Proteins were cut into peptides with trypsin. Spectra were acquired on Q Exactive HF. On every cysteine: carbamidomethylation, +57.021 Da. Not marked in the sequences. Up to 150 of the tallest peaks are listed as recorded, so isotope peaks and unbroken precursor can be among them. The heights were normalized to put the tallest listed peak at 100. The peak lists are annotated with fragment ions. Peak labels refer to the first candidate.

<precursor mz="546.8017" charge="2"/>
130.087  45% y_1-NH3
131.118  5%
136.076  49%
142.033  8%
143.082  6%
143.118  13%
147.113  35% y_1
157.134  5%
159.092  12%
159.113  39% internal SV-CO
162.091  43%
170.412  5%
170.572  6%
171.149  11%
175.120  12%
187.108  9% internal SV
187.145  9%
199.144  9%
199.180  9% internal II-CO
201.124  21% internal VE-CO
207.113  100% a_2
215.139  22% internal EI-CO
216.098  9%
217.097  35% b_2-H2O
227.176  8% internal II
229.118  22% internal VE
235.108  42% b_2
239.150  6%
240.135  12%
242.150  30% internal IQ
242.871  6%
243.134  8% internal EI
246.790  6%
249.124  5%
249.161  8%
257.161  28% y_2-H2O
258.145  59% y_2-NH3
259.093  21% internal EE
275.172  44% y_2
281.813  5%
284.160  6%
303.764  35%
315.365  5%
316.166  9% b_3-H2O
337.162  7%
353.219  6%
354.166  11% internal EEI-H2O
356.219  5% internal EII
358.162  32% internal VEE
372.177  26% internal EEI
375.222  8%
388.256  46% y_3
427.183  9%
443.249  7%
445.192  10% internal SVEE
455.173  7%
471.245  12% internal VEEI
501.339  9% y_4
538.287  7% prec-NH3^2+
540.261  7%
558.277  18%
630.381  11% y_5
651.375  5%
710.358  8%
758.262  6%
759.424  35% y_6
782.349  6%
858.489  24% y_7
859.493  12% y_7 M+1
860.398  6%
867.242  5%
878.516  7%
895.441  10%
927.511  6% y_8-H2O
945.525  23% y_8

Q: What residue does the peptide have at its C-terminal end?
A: K, lysine.

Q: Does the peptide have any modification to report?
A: No, none to report.

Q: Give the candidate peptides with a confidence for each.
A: FSVEEIIQK
ID confidence: high
Lower-ranked matches: nothing close

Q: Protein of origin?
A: Latexin (LXN, F7CCF5), residues 194 to 202 (other genes whose proteins hold it: 2).

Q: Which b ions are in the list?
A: b2.

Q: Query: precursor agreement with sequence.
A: A theoretical m/z of 546.8004 puts the error at +2.4 ppm.

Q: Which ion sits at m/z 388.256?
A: m/z 388.256 is assigned as y_3, that is, the last 3 residues (IQK), charge 1+.